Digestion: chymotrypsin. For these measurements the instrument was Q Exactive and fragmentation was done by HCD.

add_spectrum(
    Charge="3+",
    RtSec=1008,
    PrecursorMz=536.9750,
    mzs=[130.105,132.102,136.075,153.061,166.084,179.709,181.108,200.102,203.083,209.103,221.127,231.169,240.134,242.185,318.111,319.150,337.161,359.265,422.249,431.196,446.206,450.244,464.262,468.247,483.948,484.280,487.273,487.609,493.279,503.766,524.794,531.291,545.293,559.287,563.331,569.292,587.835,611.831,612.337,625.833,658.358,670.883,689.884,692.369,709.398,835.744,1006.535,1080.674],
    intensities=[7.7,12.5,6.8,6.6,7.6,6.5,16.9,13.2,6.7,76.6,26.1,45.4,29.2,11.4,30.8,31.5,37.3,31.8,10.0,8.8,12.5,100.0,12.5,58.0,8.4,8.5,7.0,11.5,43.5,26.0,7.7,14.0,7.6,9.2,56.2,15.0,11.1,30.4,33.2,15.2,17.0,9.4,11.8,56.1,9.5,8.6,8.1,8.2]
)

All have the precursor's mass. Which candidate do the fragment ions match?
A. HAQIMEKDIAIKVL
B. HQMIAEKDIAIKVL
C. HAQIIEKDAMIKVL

Answer: C, HAQIIEKDAMIKVL. Match counts for b and y ions: 9 for A, 6 for B and 14 for C.

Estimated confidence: firm
Identified fragments: b4 (450.244), b2 (209.103), b8^2 (468.247), b5 (563.331), b6 (692.369), y2 (231.169), b3 (337.161), y3 (359.265), b3-H2O (319.150), internal-DAM (318.111), b9^2 (503.766), a2 (181.108), b11^2 (625.833), b10^2 (569.292), precursor-NH3^3 (531.291), internal-AQ (200.102), internal-KDAM (446.206), y1 (132.102), b12^2 (689.884), internal-IK (242.185), a4 (422.249), internal-DAMI (431.196), b9 (1006.535), internal-AM (203.083)